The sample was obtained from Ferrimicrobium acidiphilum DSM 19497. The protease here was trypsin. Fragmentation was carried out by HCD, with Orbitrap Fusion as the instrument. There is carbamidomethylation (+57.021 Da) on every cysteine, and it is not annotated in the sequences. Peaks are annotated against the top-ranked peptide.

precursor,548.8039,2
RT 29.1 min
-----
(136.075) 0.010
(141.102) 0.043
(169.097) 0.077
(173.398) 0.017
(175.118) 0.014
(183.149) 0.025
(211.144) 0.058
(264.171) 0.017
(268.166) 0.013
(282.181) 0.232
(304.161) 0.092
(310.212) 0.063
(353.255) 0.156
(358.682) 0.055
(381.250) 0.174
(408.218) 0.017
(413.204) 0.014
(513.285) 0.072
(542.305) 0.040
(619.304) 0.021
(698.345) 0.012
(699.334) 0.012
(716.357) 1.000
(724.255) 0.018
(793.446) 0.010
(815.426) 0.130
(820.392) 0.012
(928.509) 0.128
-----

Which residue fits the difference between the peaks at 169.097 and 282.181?
Gap 113.084: leucine or isoleucine (L/I), residue mass 113.084.

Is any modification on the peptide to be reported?
Negative.

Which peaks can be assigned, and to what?
175.118  y1
304.161  y2
619.304  y5
716.357  y6
358.682  y6++
815.426  y7
408.218  y7++
928.509  y8
513.285  y9++
169.097  b2
282.181  b3
381.250  b4
793.446  b8
698.345  y6-H2O
699.334  y6-NH3
264.171  b3-H2O
141.102  a2
353.255  a4
183.149  int. PL-CO
211.144  int. PL
310.212  int. PLV
413.204  int. PSLD

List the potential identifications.
  APLVPSLDER, probability 99%

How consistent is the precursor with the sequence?
The computed m/z is 548.8035; the error is therefore +0.8 ppm.

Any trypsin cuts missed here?
None.